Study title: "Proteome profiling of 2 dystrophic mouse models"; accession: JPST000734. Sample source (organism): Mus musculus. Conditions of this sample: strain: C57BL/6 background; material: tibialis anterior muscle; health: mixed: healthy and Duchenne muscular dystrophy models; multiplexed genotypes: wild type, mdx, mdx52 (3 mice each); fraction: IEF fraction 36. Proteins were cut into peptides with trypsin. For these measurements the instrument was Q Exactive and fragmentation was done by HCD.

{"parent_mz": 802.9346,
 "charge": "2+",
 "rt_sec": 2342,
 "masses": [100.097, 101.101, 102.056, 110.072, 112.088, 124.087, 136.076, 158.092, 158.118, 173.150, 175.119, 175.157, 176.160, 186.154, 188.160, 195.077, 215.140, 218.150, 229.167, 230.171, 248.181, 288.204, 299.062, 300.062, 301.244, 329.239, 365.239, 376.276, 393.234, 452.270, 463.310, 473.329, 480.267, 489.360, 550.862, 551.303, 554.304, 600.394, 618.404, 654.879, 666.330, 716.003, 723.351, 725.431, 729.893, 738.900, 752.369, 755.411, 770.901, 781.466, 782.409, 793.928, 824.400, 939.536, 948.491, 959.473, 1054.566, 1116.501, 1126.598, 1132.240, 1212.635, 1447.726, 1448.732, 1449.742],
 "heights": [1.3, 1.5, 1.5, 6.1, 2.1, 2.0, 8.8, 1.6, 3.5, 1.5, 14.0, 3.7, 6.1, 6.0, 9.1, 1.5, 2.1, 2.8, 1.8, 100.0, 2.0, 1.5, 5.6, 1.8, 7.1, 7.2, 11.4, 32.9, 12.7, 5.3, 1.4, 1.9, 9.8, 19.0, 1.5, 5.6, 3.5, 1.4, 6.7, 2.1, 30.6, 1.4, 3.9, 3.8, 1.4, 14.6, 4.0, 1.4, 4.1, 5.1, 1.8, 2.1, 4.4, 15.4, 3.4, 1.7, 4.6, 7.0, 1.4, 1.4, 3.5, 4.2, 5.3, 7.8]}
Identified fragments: 376.276 [y1], 489.360 [y2], 618.404 [y3], 781.466 [y4], 939.536 [y6], 1054.566 [y7], 1212.635 [y9], 393.234 [b1], 480.267 [b2], 551.303 [b3], 666.330 [b4], 723.351 [b5], 824.400 [b6], 1116.501 [b8], 600.394 [y3-H2O], 554.304 [y8-H2O^2], 365.239 [a1], 452.270 [a2], 793.928 [p-H2O^2], 102.056 [imm E], 136.076 [imm Y], 230.171 [whole tag]
Sequence: [+229.1629]-YSADGTYELK[+229.1629]
Confidence: confident
Mods: a TMT 6/10/11-plex tag on the N-terminus and a TMT 6/10/11-plex tag on K10; Chemical formula: C67[13C]8H115N13[15N]2O23; Calculated monoisotopic mass: 1603.8499 Da; Mass error: +2.9 ppm; Share of listed intensity explained: 65%; Bonds covered: 9 of 9